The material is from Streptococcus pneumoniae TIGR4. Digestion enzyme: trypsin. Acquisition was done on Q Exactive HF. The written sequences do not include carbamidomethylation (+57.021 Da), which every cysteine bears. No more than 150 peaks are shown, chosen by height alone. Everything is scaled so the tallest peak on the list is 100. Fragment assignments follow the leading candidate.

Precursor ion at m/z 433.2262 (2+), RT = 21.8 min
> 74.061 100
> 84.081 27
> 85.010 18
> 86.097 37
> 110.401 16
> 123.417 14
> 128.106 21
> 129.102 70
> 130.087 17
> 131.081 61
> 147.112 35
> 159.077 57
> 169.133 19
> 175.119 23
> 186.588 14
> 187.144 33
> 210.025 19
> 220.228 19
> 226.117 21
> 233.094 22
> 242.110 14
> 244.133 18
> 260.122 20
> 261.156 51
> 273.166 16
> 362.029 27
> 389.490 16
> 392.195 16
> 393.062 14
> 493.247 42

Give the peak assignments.
y1: 147.112
y2: 261.156
y3: 392.195
y4: 493.247
b2: 159.077
b3: 260.122
y1-H2O: 129.102
y1-NH3: 130.087
y2-NH3: 244.133
b3-H2O: 242.110
a1: 74.061
a2: 131.081
internal TM: 233.094
imm K-NH3: 84.081
imm L/I: 86.097

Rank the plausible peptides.
TGTLTMNK - 0.99

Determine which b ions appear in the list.
b2 and b3.

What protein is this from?
P-type Ca(2+) transporter (SP_1551, A0A0H2UQU8), residues 354 to 361.